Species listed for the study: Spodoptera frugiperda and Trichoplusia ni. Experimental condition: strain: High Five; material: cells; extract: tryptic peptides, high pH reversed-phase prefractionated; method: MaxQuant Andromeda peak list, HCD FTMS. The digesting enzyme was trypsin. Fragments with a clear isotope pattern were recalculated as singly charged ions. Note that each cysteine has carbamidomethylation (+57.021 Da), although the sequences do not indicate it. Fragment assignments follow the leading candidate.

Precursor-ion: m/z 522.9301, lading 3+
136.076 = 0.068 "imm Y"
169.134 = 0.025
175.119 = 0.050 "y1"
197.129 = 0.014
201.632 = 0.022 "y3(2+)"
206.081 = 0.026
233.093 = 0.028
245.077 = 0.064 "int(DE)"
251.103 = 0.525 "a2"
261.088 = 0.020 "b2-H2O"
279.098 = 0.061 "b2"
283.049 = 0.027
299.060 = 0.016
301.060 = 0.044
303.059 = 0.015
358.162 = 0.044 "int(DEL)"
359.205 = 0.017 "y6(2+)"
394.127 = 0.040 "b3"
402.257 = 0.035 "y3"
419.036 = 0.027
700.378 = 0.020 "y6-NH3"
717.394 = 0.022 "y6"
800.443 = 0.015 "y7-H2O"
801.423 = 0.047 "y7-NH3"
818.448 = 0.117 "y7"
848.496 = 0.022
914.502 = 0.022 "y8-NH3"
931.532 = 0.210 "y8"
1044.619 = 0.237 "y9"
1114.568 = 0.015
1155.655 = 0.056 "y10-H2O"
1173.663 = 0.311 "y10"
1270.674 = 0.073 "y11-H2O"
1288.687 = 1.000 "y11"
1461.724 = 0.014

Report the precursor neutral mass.
1565.768 Da = 3 × (m/z − 1.00728).

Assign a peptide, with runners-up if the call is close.
1. DYDELLTLSDARR (confidence 99%)

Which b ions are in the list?
b2 and b3.